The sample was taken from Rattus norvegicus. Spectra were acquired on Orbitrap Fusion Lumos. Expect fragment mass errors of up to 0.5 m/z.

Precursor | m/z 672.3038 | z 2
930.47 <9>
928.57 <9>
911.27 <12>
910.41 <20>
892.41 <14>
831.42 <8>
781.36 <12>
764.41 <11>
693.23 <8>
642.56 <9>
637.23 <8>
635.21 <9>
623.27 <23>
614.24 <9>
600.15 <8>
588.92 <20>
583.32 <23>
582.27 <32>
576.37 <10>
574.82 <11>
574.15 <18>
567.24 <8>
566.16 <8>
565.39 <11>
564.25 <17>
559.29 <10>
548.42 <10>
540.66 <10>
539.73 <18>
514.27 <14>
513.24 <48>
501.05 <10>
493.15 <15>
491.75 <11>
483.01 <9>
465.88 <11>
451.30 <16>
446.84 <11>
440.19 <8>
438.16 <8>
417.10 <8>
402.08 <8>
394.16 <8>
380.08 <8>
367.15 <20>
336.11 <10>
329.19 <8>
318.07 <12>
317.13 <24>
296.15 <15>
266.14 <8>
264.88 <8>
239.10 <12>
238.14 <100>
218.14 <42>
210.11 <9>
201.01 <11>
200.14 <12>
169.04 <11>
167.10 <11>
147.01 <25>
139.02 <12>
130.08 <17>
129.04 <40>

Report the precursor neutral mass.
The expression (m/z − 1.00728) × 2 evaluates to 1342.593 Da.

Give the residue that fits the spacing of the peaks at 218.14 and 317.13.
The spacing of 98.99 matches valine (V), whose residue mass is 99.07.

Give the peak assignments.
147.01 -> y1 +K; 218.14 -> y2 +A; 317.13 -> y3 +V; 513.24 -> y5 +PV; 440.19 -> y8(2+) +AKS[Phospho]; 588.92 -> y11(2+) +PAE; 264.88 -> b2 +S[Phospho]P; 336.11 -> b3 +A; 831.42 -> b7; 129.04 -> y1-H2O; 200.14 -> y2-H2O; 582.27 -> y6-H3PO4; 781.36 -> y8-H3PO4; 910.41 -> y9-H3PO4; 167.10 -> b2-H3PO4; 238.14 -> b3-H3PO4; 438.16 -> b5-H3PO4; 367.15 -> b4-H3PO4 or b7-H3PO4(2+); 623.27 -> p-H3PO4(2+); 514.27 -> y5 isotope

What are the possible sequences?
S[Phospho]PAEAKS[Phospho]PVVAK, 0.99